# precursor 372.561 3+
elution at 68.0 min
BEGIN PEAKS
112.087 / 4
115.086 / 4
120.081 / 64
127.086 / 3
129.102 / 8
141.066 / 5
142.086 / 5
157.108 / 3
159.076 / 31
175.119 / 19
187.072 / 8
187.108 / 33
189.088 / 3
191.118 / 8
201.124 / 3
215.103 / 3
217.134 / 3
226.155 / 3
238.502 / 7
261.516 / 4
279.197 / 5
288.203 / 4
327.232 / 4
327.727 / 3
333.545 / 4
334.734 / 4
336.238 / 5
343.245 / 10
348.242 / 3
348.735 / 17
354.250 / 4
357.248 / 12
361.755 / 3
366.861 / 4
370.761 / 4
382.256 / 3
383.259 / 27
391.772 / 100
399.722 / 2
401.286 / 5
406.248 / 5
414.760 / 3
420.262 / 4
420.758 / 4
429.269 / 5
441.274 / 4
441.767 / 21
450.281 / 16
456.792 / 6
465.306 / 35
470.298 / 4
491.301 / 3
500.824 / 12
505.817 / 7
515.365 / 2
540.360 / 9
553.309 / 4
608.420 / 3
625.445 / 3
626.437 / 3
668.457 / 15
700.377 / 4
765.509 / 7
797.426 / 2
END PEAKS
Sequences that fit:
* DAFPKRILR | secure
Calculated mass: 1114.6611 Da
Explained intensity: 61%
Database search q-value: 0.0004
Source protein: Zinc finger protein 195 (ZNF195, O14628)
Taxon: Homo sapiens
Measured neutral mass: 1114.661 Da
Matched peaks:
y1+: 175.119
y2+: 288.203
y3+: 401.286
y4++: 279.197
y5++: 343.245
y6++: 391.772
y6+++: 261.516
y7++: 465.306
y8++: 500.824
b2+: 187.072
y1-H2O+: 157.108
y4-NH3+: 540.360
y5-NH3+: 668.457
y5-NH3++: 334.734
y6-NH3+: 765.509
y6-NH3++: 383.259
y7-NH3++: 456.792
a2+: 159.076
int. PK: 226.155
int. PKR: 382.256
int. PKRIL: 608.420
immonium R-NH3: 112.087
immonium F: 120.081

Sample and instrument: The sample was sourced from Homo sapiens. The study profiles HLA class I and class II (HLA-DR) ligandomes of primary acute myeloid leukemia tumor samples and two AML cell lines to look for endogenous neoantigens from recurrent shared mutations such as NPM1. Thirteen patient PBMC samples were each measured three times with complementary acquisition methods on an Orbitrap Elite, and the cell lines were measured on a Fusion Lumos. Sample details: material: peripheral blood mononuclear cells; clinical group: acute myeloid leukemia; extract: HLA-bound peptides (immunoprecipitation). The analysis was done without digesting the sample with a protease. Method used for fragmentation: HCD.